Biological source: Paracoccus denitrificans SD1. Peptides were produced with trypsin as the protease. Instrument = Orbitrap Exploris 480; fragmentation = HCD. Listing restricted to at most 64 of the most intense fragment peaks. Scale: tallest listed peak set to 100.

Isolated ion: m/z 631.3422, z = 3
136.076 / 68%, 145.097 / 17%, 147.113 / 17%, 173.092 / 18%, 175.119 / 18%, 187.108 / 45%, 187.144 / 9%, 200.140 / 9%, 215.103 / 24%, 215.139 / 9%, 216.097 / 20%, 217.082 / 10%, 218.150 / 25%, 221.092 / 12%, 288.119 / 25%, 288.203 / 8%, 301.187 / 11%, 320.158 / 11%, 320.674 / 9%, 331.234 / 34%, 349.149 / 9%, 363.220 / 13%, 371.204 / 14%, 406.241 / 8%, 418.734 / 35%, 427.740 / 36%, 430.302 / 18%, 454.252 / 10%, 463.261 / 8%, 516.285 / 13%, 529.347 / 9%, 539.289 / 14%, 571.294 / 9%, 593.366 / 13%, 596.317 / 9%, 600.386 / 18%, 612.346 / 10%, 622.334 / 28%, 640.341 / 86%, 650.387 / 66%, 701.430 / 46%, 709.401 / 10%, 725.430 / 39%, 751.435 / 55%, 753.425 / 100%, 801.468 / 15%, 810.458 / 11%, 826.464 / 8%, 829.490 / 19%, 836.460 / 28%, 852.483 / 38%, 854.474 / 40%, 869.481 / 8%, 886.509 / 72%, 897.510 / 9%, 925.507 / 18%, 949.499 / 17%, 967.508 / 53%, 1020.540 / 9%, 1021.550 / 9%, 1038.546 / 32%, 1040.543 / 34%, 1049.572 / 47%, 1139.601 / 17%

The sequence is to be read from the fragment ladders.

Precursor at m/z 631.3422 and 3+, hence neutral mass 1891.005 Da.

y-ion ladder, read starting at the C-terminus, from H2O plus a proton (19.018):
y1 147.113: +128.095 = K
y2 218.150: +71.037 = A
y3 331.234: +113.084 = L/I
y4 430.302: +99.068 = V
y5 593.366: +163.064 = Y
y6 650.387: +57.021 = G
y7 751.435: +101.048 = T
y8 852.483: +101.048 = T
y9 967.508: +115.025 = D
y10 1038.546: +71.038 = A
y11 1139.601: +101.055 = T
From: last y ion; to: whole peptide (MH+); difference: 752.41 = a stretch of undetermined residues

b series, N-terminal end first, starting from the mass of a proton (1.007):
b2 215.103: +214.096 = a gap, perhaps D + V
b3 371.204: +156.101 = R
b5 539.289: +168.085 = a gap, perhaps A + P
b6 640.341: +101.052 = T
b7 753.425: +113.084 = L/I
b8 854.474: +101.049 = T
b9 925.507: +71.033 = A
b10 1040.543: +115.036 = D

Reading, N- to C-terminus: [214.096 Da]R[168.085 Da]TLTADTTGYVLAK (unresolved stretches are given as masses). Each L may be isoleucine.

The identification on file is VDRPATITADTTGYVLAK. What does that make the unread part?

214.096: VD, 214.095 by calculation
168.085: PA, 168.090 by calculation
Calculated mass 1891.005 Da; observed 1891.005 Da.

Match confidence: very high, 99%
Annotated peaks: 753.425 -> b7; 640.341 -> b6; 136.076 -> immonium Y; 650.387 -> y6; 751.435 -> y7; 967.508 -> y9; 187.108 -> a2; 854.474 -> b8; 725.430 -> a7; 852.483 -> y8; 427.740 -> b8^2; 418.734 -> b8-H2O^2; 1040.543 -> b10; 331.234 -> y3; 1038.546 -> y10; 622.334 -> b6-H2O; 836.460 -> b8-H2O; 288.119 -> TAD internal; 218.150 -> y2; 215.103 -> b2; 173.092 -> AT internal; 430.302 -> y4; 925.507 -> b9; 949.499 -> y9-H2O; 147.113 -> y1; 1139.601 -> y11; 145.097 -> AT-CO internal; 371.204 -> b3; 539.289 -> b5; 593.366 -> y5; 221.092 -> GY internal; 320.158 -> GYV internal; 217.082 -> DT internal; 454.252 -> b9-H2O^2; 612.346 -> a6; 320.674 -> b6^2; 571.294 -> b11^2; 187.144 -> TI-CO internal; 1021.550 -> y10-H2O isotope; 897.510 -> a9; 1020.540 -> y10-H2O; 200.140 -> y2-H2O; 215.139 -> TI internal; 463.261 -> b9^2
Probably co-isolated: DVYGQTAQLIR (2+), giving 175.119 -> y1; 288.203 -> y2; 529.347 -> y4; 600.386 -> y5; 701.430 -> y6; 829.490 -> y7; 886.509 -> y8; 1049.572 -> y9